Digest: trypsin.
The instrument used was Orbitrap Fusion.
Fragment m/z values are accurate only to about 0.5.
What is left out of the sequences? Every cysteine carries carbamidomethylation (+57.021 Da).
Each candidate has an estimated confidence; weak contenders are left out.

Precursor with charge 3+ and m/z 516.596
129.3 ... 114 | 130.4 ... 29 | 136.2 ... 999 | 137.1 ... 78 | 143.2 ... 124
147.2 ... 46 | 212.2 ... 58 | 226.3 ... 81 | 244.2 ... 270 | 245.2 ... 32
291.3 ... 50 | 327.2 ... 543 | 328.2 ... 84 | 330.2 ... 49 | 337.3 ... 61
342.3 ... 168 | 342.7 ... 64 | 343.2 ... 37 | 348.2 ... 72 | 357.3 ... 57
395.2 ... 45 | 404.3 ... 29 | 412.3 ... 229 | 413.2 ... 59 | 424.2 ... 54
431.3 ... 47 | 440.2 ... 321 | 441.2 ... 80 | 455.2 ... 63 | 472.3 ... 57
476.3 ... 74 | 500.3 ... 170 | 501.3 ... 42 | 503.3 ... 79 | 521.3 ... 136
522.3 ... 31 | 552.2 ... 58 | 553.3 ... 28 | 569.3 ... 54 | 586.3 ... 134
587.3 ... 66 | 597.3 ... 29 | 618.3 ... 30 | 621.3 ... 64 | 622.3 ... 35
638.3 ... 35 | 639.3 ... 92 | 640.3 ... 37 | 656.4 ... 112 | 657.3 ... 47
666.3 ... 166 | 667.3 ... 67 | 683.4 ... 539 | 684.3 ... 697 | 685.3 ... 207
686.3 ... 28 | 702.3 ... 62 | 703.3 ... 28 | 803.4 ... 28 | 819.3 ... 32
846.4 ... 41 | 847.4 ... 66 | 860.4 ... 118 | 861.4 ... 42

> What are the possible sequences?
  EPKPSYYPNDIPK: near certain, 99%

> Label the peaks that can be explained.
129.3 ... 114 ? | 130.4 ... 29 ? | 136.2 ... 999 imm. Y | 137.1 ... 78 ? | 143.2 ... 124 ?
147.2 ... 46 y1 | 212.2 ... 58 ? | 226.3 ... 81 ? | 244.2 ... 270 y2 | 245.2 ... 32 ?
291.3 ... 50 ? | 327.2 ... 543 a3 | 328.2 ... 84 ? | 330.2 ... 49 ? | 337.3 ... 61 ?
342.3 ... 168 y6²⁺ | 342.7 ... 64 ? | 343.2 ... 37 ? | 348.2 ... 72 ? | 357.3 ... 57 y3
395.2 ... 45 ? | 404.3 ... 29 ? | 412.3 ... 229 ? | 413.2 ... 59 ? | 424.2 ... 54 ?
431.3 ... 47 ? | 440.2 ... 321 ? | 441.2 ... 80 ? | 455.2 ... 63 ? | 472.3 ... 57 y4
476.3 ... 74 ? | 500.3 ... 170 ? | 501.3 ... 42 ? | 503.3 ... 79 ? | 521.3 ... 136 b5-H2O
522.3 ... 31 ? | 552.2 ... 58 ? | 553.3 ... 28 ? | 569.3 ... 54 ? | 586.3 ... 134 y5
587.3 ... 66 y5 13C | 597.3 ... 29 y10²⁺ | 618.3 ... 30 ? | 621.3 ... 64 ? | 622.3 ... 35 ?
638.3 ... 35 ? | 639.3 ... 92 ? | 640.3 ... 37 ? | 656.4 ... 112 ? | 657.3 ... 47 ?
666.3 ... 166 y6-NH3 | 667.3 ... 67 y6-NH3 13C | 683.4 ... 539 y6 | 684.3 ... 697 b6-H2O | 685.3 ... 207 b6-H2O 13C
686.3 ... 28 ? | 702.3 ... 62 b6 | 703.3 ... 28 b6 13C | 803.4 ... 28 ? | 819.3 ... 32 ?
846.4 ... 41 y7 | 847.4 ... 66 ? | 860.4 ... 118 ? | 861.4 ... 42 ?

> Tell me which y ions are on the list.
y1, y2, y3, y4, y5, y6, y7 and y10.